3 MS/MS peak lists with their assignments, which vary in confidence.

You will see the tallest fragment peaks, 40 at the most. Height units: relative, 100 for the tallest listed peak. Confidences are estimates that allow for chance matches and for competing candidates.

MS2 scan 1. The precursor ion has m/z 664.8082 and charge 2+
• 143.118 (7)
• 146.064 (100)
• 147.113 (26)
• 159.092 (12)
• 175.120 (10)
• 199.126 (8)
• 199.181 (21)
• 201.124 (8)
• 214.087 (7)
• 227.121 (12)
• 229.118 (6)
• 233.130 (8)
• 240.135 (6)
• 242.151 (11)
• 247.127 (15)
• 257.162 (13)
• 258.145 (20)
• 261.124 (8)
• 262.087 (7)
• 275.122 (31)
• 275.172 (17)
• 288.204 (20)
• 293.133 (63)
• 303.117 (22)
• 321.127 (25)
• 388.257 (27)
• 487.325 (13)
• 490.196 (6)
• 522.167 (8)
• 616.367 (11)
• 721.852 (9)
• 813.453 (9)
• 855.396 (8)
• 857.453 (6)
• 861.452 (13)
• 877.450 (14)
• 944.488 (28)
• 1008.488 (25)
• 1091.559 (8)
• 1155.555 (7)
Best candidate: (+42.01)-MFMNM(+15.99)EVLQK, 0.55; or (+42.01)-MFM(+15.99)NMEVLQK, 0.30
The doubt is over which residue is modified.
Measured neutral mass: 1327.602 Da
Marked peaks, taking the likeliest candidate: 147.113 y1; 275.172 y2; 388.257 y3; 487.325 y4; 616.367 y5; 877.450 y7; 1008.488 y8; 1155.555 y9; 321.127 b2; 257.162 y2-H2O; 258.145 y2-NH3; 813.453 y7-CH4SO; 944.488 y8-CH4SO; 1091.559 y9-CH4SO; 303.117 b2-H2O; 146.064 a1; 293.133 a2; 201.124 int. EV-CO; 229.118 int. EV; 242.151 int. LQ; 262.087 int. NM(+15.99); 490.196 int. NM(+15.99)EV; 522.167 int. MNM(+15.99)E

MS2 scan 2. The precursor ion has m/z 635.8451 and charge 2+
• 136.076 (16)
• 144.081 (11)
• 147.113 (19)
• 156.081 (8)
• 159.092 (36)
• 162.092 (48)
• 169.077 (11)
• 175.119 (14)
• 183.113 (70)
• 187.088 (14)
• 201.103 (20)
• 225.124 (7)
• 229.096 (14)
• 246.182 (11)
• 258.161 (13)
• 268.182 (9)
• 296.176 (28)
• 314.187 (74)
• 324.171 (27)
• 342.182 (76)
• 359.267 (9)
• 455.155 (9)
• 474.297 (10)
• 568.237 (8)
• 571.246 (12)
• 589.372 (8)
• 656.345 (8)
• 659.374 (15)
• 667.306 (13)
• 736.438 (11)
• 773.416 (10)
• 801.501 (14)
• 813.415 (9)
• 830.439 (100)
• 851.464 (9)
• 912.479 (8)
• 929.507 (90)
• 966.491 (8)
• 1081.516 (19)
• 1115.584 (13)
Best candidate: (+42.01)-LWVGNGQDIVK, 0.80
Measured neutral mass: 1269.676 Da
Marked peaks: 147.113 y1; 246.182 y2; 359.267 y3; 474.297 y4; 659.374 y6; 773.416 y7; 830.439 y8; 929.507 y9; 1115.584 y10; 342.182 b2; 813.415 y8-NH3; 912.479 y9-NH3; 324.171 b2-H2O; 314.187 a2; 229.096 int. GNG; 159.092 imm(W)

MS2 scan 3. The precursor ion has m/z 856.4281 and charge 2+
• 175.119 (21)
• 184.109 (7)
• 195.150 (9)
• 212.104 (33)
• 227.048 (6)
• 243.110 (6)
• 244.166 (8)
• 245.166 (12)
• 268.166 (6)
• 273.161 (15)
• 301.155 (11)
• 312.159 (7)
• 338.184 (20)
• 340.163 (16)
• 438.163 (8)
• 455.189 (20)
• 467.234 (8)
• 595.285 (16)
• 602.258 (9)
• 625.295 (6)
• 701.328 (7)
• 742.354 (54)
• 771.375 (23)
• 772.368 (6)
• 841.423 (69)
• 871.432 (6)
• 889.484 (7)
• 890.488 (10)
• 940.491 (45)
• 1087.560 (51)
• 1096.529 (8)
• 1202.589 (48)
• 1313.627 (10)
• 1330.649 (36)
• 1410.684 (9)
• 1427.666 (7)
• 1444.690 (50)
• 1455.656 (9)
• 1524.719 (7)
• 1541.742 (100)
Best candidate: (+57.02)-IPNQDFVVFQEYR, 0.80
Measured neutral mass: 1710.842 Da
Marked peaks: 175.119 y1; 338.184 y2; 595.285 y4; 742.354 y5; 841.423 y6; 940.491 y7; 1087.560 y8; 1202.589 y9; 1330.649 y10; 1444.690 y11; 1541.742 y12; 771.375 y12^2; 268.166 b2; 625.295 b5; 772.368 b6; 871.432 b7; 1313.627 y10-NH3; 1427.666 y11-NH3; 1524.719 y12-NH3; 184.109 int. PN-CO; 212.104 int. PN; 243.110 int. NQ; 340.163 int. PNQ; 455.189 int. PNQD; 602.258 int. PNQDF; 701.328 int. PNQDFV

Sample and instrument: Organism: Bombyx mori. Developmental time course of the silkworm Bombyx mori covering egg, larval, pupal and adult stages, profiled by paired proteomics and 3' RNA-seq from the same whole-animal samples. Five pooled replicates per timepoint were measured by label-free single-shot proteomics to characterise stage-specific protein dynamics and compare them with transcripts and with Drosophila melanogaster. Sample conditions: material: whole animal; time: pupa, day 3 post-pupation; stage: pupa. Proteolytic enzyme: trypsin. Instrument: Orbitrap Exploris 480, HCD.